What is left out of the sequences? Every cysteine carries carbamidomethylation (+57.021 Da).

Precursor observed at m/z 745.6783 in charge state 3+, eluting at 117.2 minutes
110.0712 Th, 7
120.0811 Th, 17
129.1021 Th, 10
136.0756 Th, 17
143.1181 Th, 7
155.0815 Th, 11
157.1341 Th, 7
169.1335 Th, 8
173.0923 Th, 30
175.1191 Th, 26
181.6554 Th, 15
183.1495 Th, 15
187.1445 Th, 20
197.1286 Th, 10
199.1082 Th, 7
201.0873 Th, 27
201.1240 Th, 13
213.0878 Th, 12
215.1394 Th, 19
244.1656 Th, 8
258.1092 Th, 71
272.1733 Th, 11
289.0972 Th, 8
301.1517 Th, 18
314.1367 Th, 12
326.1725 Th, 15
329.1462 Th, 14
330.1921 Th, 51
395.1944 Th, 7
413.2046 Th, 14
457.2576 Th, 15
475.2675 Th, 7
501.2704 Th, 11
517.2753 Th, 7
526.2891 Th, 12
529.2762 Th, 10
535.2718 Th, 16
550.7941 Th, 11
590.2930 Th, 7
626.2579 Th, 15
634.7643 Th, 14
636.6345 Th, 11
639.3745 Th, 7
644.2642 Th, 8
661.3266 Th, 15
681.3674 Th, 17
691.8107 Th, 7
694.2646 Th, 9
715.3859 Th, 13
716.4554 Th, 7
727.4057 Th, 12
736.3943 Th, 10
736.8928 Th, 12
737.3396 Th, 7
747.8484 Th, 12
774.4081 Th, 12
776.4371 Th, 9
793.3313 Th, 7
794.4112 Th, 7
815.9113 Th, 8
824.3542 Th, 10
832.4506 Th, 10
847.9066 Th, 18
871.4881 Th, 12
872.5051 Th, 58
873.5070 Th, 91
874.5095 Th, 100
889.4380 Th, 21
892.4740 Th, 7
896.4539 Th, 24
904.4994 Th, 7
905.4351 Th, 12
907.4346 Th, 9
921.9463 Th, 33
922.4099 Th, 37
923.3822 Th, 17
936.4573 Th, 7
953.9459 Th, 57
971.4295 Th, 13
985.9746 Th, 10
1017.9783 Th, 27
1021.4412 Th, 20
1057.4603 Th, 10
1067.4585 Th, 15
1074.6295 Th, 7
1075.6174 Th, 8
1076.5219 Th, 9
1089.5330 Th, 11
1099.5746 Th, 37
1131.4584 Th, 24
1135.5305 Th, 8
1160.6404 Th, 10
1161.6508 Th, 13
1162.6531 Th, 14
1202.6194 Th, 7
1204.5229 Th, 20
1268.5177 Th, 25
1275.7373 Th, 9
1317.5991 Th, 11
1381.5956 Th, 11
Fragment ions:
imm H: 110.0712
imm F: 120.0811
a2: 173.0923
y1: 175.1191
b2: 201.0873
b3: 258.1092
a4: 301.1517
internal PDT: 314.1367
b4: 329.1462
internal PDTV: 413.2046
internal PDTVI: 526.2891
y5: 535.2718
y11^2: 634.7643
internal PDTVIL: 639.3745
y13^2: 747.8484
y15-CH4SO^2: 815.9113
y8: 824.3542
y15^2: 847.9066
y9-CH4SO: 907.4346
y17-CH4SO^2: 921.9463
y17^2: 953.9459
y9: 971.4295
y19-CH4SO^2: 985.9746
y19^2: 1017.9783
y10-CH4SO: 1067.4585
y10: 1131.4584
y11-CH4SO: 1204.5229
y11: 1268.5177
y12-CH4SO: 1317.5991
y12: 1381.5956
Ranking:
#1 AEGAPDTVILHCFSSDAAM(+15.99)AR, 99%
Mods: oxidation on M19
Monoisotopic mass: 2234.0096 Da
Bonds covered: 12 of 20
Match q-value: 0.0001
Organism: Mycobacterium tuberculosis

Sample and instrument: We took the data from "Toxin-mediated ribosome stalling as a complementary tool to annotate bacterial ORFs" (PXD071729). The origin of the sample is Mycobacterium tuberculosis H37Rv. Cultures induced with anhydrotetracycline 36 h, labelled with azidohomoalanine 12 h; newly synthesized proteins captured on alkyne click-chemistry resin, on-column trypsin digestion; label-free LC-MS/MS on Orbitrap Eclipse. Proteins were proteolysed with trypsin. Instrument | Orbitrap Eclipse.